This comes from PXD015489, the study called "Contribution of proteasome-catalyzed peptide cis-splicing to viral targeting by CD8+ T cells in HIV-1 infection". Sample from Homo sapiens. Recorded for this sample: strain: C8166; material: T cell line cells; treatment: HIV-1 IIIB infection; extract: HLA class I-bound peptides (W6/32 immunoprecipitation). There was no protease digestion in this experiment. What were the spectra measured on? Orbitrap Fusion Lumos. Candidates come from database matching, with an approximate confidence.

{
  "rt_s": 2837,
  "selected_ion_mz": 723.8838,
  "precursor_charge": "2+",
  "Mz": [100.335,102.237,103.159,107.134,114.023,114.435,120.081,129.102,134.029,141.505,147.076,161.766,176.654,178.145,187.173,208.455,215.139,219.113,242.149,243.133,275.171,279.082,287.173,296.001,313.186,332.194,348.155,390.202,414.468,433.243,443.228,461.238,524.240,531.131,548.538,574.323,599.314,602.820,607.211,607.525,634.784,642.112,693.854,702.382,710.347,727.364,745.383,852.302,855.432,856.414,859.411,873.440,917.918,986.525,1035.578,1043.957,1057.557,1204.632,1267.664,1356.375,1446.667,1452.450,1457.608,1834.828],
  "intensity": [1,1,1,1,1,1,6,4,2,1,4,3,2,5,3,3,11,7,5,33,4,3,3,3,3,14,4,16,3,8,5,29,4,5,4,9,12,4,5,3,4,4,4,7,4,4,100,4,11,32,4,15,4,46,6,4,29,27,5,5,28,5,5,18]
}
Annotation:
- 147.076: y1
- 275.171: y2
- 332.194: y3
- 433.243: y4
- 745.383: y7
- 873.440: y8
- 986.525: y9
- 1057.557: y10
- 1204.632: y11
- 602.820: y11++
- 243.133: b2
- 390.202: b3
- 461.238: b4
- 574.323: b5
- 702.382: b6
- 727.364: y7-H2O
- 855.432: y8-H2O
- 856.414: y8-NH3
- 443.228: b4-H2O
- 215.139: a2
- 219.113: internal FA
- 242.149: internal IQ
- 287.173: internal TGK
- 313.186: internal AIQ
- 348.155: internal EFA
- 599.314: internal PNTTGK
- 120.081: immonium F
Peptide candidates:
#1 LEFAIQPNTTGKQ - 99%
Chemical formula: C64H103N17O21 | Calculated mass: 1445.7514 Da | Error: +1.1 ppm | Share of listed intensity explained: 73% | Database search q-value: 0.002